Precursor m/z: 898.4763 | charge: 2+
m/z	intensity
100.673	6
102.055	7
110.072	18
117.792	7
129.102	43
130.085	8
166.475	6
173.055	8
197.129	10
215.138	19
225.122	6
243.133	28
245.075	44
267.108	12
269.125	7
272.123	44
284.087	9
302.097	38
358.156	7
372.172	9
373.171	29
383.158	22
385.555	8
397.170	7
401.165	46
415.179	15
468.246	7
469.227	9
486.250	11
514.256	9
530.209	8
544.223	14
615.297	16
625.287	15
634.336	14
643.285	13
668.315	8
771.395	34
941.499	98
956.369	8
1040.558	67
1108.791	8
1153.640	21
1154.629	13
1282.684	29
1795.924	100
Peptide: VGDEIEIVGIHEETKK
Posterior probability: 0.99
Molecular formula: C78H130N20O28 | Theoretical neutral mass: 1794.9363 Da | Precursor error: +0.9 ppm | Explained intensity: 87% | Backbone bonds with an ion: 8 of 15
Matched peaks:
100.673	6	unassigned
102.055	7	immonium E
110.072	18	immonium H
117.792	7	unassigned
129.102	43	a2
130.085	8	y1-NH3
166.475	6	unassigned
173.055	8	int(GD)
197.129	10	unassigned
215.138	19	int(EI-CO)
225.122	6	int(EI-H2O)
243.133	28	int(EI)
245.075	44	int(DE)
267.108	12	int(HE)
269.125	7	unassigned
272.123	44	b3
284.087	9	int(GDE-H2O)
302.097	38	int(GDE)
358.156	7	int(DEI)
372.172	9	int(EIE)
373.171	29	a4
383.158	22	b4-H2O
385.555	8	unassigned
397.170	7	unassigned
401.165	46	b4
415.179	15	int(GDEI)
468.246	7	unassigned
469.227	9	unassigned
486.250	11	a5
514.256	9	b5
530.209	8	unassigned
544.223	14	unassigned
615.297	16	a6
625.287	15	b6-H2O
634.336	14	y5
643.285	13	b6
668.315	8	unassigned
771.395	34	y6
941.499	98	y8
956.369	8	unassigned
1040.558	67	y9
1108.791	8	unassigned
1153.640	21	y10
1154.629	13	unassigned
1282.684	29	y11
1795.924	100	prec

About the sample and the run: Protease: trypsin. Instrument used: Q Exactive. Multiply charged fragments may be listed at their singly charged m/z, since the data were charge-deconvoluted.